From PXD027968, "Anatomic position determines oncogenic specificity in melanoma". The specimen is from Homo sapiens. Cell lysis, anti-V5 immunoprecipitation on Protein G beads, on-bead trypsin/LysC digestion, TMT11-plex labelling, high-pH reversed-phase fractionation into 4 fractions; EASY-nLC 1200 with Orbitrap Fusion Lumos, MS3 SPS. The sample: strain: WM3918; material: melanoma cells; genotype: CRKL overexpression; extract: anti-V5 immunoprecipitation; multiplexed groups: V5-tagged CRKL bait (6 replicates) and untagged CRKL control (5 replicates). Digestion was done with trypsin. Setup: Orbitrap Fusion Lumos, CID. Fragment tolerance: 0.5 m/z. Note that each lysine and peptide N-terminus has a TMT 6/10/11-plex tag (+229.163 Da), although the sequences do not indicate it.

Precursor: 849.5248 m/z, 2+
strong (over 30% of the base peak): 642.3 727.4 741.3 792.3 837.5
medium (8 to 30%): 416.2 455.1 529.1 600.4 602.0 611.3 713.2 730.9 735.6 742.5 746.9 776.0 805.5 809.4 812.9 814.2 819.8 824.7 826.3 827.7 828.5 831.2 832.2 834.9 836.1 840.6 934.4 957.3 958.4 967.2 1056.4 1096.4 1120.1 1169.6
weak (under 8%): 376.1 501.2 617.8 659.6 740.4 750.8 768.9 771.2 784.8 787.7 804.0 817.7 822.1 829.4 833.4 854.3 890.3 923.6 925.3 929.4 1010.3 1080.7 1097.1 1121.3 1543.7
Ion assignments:
| m/z | ion |
|---|---|
| 727.4 | b9²⁺ |
| 741.3 | b5 |
| 642.3 | b4 |
| 840.6 | p-H2O²⁺ |
| 713.2 | y4-H2O or a5 |
| 957.3 | y6 |
| 602.0 | y3 |
| 1056.4 | y7 |
| 529.1 | b3 |
| 416.2 | b2 |
| 1096.4 | b8 |
| 742.5 | b5 iso1 |
| 776.0 | b10²⁺ |
| 826.3 | y5-H2O or a6 |
| 958.4 | y6 iso1 |
| 1169.6 | y8 |
| 854.3 | b6 |
| 501.2 | a3 |
Likeliest peptide: GEILVIIEKPE, probability 0.99
Modified residues: only the fixed ones | Elemental formula: C73[13C]8H138N14[15N]2O22 | Mass error: -1.8 ppm | Protein's organism: Homo sapiens | Order not shown by the fragments: G1-E2, I7-E8